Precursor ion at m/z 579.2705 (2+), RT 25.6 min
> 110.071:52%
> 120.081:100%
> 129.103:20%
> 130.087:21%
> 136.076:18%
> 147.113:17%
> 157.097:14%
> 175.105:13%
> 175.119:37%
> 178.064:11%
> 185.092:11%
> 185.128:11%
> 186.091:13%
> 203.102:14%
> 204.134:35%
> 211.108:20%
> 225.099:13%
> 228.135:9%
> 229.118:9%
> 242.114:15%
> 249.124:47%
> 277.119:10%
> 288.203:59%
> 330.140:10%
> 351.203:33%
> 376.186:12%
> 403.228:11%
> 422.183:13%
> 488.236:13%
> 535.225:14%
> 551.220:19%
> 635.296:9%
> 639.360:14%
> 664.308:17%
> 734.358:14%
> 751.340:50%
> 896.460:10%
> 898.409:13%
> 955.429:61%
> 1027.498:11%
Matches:
  TTGFSLESC[Carbamidomethyl]R - 0.99
Formula: C47H76N14O18S | Calculated mass: 1156.5183 Da | Precursor error: +7.1 ppm | Explained intensity: 41% | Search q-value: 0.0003 | Protein match: Calpain-1 catalytic subunit (CAPN1, Q27970) | Protein positions: 584-593 | Measured neutral mass: 1156.526 Da
Assigned peaks: 175.119 (y1); 422.183 (y3); 551.220 (y4); 664.308 (y5); 751.340 (y6); 898.409 (y7); 955.429 (y8); 203.102 (b2); 185.092 (b2-H2O); 242.114 (b3-H2O); 175.105 (a2); 120.081 (F immonium)

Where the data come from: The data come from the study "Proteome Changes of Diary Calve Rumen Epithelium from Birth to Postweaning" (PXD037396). The analysed material came from Bos taurus. Proteins were cut into peptides with trypsin. Mass spectrometer: Q Exactive HF. Fragmentation method: HCD.